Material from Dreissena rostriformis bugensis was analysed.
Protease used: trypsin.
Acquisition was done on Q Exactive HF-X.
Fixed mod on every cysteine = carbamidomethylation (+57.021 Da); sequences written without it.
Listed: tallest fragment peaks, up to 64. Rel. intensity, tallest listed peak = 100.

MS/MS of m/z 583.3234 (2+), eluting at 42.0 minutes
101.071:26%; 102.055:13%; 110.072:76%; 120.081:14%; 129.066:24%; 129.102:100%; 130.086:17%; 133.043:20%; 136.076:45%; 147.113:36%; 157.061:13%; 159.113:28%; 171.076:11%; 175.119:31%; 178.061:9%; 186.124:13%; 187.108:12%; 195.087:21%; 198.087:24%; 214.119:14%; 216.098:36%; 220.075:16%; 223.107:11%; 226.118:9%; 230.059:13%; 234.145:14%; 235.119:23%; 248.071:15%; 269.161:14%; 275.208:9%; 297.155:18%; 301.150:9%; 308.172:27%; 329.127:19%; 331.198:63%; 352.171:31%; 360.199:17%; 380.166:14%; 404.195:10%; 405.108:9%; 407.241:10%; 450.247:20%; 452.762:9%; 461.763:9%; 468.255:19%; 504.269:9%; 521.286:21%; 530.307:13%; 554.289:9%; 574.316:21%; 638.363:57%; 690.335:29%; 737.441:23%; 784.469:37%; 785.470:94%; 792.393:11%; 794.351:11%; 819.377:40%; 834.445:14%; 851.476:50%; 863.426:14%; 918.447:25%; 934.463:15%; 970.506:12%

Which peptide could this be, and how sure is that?
GASVNVGIHPSK
Estimated confidence: 0.90
Competing matches: none found

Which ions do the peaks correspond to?
  101.071 a2
  110.072 imm H
  129.066 b2
  129.102 y1-H2O
  130.086 y1-NH3
  147.113 y1
  198.087 b3-H2O
  216.098 b3
  234.145 y2
  297.155 b4-H2O
  301.150 internal SVN
  308.172 internal GIH
  331.198 y3
  407.241 internal VGIH
  450.247 y4-H2O
  468.255 y4
  574.316 p-H2O^2
  638.363 y6
  834.445 y8-NH3
  851.476 y8